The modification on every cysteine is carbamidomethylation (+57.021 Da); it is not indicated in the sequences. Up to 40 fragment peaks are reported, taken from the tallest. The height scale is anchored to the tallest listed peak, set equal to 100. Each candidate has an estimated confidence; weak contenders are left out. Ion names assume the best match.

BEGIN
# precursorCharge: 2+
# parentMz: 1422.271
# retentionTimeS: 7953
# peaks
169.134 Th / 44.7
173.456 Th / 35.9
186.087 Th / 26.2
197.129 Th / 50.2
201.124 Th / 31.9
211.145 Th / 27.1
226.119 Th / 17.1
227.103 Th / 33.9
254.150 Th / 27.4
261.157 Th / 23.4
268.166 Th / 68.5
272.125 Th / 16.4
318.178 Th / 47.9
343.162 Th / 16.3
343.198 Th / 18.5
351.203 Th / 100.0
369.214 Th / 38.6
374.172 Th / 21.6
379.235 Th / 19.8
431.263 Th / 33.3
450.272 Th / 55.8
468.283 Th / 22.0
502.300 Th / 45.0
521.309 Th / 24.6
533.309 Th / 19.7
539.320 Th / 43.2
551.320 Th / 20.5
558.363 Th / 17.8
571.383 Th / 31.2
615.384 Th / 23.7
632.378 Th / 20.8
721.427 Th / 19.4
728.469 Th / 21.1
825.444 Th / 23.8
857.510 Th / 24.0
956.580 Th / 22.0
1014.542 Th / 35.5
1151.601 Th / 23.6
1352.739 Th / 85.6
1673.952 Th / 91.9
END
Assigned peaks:
b(2)	201.124
y(2)	261.157
internal-PVA	268.166
y(3)	318.178
internal-ATVA	343.198
internal-PVAT	369.214
b(4)-H2O	379.235
y(4)	431.263
b(5)-H2O	450.272
b(5)	468.283
y(5)	502.300
internal-PVATVA	539.320
b(6)-H2O	551.320
y(6)	615.384
b(8)-H2O	721.427
y(7)	728.469
y(8)	857.510
y(9)	956.580
Plausible peptides:
1) SIPVATVAINNSYNAGMLAVEILAIGNK - 90%
Molecular formula: C126H211N33O39S
Calculated monoisotopic mass: 2842.5263 Da
Bond coverage: 10 of 27
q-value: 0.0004
Species: Fusobacterium nucleatum
Measured neutral mass: 2842.527 Da

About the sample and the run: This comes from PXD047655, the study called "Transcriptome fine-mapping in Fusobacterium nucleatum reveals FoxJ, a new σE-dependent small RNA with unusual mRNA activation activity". The biological source of the sample is Fusobacterium nucleatum subsp. nucleatum ATCC 23726. The sample: strain: ATCC 23726; material: cells; genome: NZ_CP028109.1. The enzyme used for digestion was trypsin. MS2 spectra: HCD, acquired on Orbitrap Fusion.